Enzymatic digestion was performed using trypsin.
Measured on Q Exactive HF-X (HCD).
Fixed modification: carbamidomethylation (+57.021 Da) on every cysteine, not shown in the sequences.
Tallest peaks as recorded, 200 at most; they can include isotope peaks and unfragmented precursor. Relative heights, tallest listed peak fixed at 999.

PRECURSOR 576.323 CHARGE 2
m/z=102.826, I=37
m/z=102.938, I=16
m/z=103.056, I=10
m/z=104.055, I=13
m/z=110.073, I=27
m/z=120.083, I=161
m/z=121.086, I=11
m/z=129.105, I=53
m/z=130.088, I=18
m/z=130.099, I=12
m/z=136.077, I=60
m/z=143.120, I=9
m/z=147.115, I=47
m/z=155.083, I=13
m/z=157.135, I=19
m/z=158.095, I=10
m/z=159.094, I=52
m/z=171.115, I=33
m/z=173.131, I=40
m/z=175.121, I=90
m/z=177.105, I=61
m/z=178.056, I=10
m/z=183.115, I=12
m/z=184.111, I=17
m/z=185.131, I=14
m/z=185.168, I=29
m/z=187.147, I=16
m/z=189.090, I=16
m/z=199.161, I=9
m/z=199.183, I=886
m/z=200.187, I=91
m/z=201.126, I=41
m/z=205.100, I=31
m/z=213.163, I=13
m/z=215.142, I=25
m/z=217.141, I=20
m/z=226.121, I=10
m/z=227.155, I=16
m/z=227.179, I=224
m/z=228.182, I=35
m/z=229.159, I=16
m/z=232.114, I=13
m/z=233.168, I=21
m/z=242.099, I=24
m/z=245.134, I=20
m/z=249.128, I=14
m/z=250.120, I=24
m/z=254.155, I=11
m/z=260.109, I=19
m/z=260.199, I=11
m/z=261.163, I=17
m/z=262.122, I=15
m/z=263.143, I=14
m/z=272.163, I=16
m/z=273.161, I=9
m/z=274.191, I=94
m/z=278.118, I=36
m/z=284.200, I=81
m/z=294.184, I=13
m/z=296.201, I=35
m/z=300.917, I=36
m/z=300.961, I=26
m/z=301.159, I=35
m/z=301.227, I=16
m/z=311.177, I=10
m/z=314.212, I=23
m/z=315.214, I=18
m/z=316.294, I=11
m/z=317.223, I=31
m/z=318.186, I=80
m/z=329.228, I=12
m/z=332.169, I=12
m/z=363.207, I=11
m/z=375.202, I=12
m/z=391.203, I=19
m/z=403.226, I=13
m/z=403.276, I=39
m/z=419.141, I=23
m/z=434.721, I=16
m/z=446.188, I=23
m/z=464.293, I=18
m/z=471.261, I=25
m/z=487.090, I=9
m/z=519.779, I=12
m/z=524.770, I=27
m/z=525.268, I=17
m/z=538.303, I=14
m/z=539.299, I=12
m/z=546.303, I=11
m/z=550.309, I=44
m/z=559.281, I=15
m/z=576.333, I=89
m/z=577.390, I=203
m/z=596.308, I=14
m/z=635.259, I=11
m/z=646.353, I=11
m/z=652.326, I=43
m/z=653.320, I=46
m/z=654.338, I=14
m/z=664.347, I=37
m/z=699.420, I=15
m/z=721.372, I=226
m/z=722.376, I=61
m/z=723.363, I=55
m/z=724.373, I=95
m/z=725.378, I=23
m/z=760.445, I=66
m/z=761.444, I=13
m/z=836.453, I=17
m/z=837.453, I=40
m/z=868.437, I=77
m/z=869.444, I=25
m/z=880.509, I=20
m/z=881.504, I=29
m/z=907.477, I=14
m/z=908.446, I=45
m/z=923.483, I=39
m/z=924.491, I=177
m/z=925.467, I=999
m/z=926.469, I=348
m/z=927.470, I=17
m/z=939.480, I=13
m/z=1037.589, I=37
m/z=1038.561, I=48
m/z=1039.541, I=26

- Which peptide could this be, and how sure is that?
  1) LIGFGNFEVR [99%]

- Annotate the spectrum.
  120.083: imm. F, 121.086: imm. F isotope, 143.120: int. IG-CO, 158.095: y1-NH3+, 171.115: int. IG, 175.121: y1+, 177.105: int. GF-CO, 199.183: a2+, 200.187: a2+ isotope, 205.100: int. GF, 227.179: b2+, 228.182: b2+ isotope, 262.122: int. NF, 274.191: y2+, 284.200: b3+, 318.186: int. IGF, 434.721: y7++, 519.779: y9++, 550.309: y4+, 664.347: y5+, 721.372: y6+, 722.376: y6+ isotope, 868.437: y7+, 869.444: y7+ isotope, 908.446: y8-NH3+, 925.467: y8+, 926.469: y8+ isotope, 927.470: y8+ 2nd isotope, 1038.561: y9+

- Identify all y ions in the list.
  y1, y2, y4, y5, y6, y7, y8 and y9.

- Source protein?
  DNA-binding protein HU (KII88_07705, A0AB35G0M5, Leuconostoc gelidum), residues 45 to 54 (shared; other genes: 3).

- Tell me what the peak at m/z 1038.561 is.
  The peak at m/z 1038.561 is the ion y9+, which here means the last 9 residues (IGFGNFEVR), charge 1+.